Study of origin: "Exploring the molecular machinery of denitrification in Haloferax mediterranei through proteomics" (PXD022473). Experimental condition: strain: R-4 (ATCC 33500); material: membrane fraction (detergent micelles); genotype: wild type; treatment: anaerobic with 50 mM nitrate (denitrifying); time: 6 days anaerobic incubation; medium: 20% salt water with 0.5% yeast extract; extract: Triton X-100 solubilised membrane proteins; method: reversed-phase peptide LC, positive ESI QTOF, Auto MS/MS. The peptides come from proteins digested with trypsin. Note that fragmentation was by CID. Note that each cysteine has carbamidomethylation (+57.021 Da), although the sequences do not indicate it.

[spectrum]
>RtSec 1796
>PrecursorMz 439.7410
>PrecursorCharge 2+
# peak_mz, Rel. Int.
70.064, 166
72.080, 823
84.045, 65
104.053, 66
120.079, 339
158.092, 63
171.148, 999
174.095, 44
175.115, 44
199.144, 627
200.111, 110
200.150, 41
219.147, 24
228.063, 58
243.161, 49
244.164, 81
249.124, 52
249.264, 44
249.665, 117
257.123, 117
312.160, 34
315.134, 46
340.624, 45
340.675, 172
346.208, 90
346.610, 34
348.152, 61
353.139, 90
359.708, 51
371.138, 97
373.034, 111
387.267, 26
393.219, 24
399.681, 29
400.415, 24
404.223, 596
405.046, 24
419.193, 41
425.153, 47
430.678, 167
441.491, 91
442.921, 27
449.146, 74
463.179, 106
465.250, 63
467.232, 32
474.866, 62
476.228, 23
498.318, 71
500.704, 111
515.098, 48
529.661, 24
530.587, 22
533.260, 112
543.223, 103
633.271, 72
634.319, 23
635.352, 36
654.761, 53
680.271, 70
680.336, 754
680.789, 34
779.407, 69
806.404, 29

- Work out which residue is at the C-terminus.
  That is arginine (R).

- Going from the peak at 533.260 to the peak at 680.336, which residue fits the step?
  The distance between the peaks is 147.076, which fits the residue mass of phenylalanine (F), 147.068.

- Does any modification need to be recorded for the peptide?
  No modification to report.

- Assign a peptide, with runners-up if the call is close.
  1) VVFEAASR [secure]

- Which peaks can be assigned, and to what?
  immonium V at 72.080 | immonium E-H2O at 84.045 | immonium F at 120.079 | y1-NH3 at 158.092 | a2 at 171.148 | b2 at 199.144 | b2 13C at 200.150 | y6^2 at 340.675 | b3 at 346.208 | y4 at 404.223 | internal FEAA at 419.193 | y5 at 533.260 | y6 at 680.336 | y7 at 779.407

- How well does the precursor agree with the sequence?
  The theoretical value, m/z 439.7402, yields a relative error of +1.9 ppm.